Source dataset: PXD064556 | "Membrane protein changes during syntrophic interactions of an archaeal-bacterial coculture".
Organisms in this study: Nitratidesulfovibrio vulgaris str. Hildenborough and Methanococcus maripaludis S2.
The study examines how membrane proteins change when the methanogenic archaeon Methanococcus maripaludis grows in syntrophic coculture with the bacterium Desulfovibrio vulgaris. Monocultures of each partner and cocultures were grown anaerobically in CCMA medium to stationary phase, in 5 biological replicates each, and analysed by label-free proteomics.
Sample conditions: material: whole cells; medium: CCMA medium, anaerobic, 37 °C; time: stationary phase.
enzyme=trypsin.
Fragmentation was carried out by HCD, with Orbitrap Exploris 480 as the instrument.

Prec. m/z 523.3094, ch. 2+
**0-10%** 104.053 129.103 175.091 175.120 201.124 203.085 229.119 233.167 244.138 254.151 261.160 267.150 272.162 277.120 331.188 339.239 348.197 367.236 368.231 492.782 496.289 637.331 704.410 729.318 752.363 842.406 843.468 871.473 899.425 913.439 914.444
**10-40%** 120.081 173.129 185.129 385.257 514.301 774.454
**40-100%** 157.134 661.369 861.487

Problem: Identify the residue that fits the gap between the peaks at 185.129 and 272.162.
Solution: The residue matching the gap of 87.033 is serine (S), residue mass 87.032.

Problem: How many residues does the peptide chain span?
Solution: 9 residues in total.

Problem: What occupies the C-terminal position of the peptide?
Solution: Arginine, symbol R.

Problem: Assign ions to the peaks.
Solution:
ion	m/z
immonium F	120.081
a2	157.134
int(IS-CO)	173.129
y1	175.120
b2	185.129
int(IS)	201.124
int(LF-CO)	233.167
b3-H2O	254.151
int(LF)	261.160
b3	272.162
int(FE)	277.120
y5++	331.188
b4-H2O	367.236
y3-NH3	368.231
y3	385.257
y4-H2O	496.289
y4	514.301
y5	661.369
y6	774.454
y7-H2O	843.468
y7	861.487

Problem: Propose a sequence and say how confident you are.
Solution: AISLFEPLR (0.99)

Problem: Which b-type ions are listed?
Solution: b2 and b3.